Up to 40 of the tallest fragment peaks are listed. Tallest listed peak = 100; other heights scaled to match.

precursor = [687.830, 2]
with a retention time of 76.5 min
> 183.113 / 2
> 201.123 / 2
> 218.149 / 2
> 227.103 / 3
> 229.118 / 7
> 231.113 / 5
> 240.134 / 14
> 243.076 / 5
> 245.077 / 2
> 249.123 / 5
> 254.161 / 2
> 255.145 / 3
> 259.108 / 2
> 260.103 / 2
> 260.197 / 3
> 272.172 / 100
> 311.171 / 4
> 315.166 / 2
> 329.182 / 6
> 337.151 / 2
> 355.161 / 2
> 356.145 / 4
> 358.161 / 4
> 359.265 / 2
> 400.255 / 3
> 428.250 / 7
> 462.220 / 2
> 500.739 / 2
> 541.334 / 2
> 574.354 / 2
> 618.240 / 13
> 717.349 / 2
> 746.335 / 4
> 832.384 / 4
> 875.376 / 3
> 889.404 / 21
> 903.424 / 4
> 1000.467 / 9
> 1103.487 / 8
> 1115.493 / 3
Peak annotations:
ion	m/z
y2	272.17
y7	889.40
b2	229.12
b3	358.16
b9	1103.49
y2-H2O	254.16
y2-NH3	255.15
y8-NH3	1000.47
y8-NH3^2	500.74
a2	201.12
PE internal	227.10
DE internal	245.08
PEE internal	356.15
PEEFD internal	618.24
Match: LDEKPEEFDPR
Probability: 0.60
Runners-up: other (prob. 0.40)
Neutral mass: 1373.645 Da

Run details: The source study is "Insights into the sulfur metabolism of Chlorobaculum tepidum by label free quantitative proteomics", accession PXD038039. Sample organism: Chlorobaculum tepidum TLS. Sample details: material: whole cell lysate; time: 40 hours post incubation. The protein sample was treated with trypsin for digestion. Dissociation method: HCD.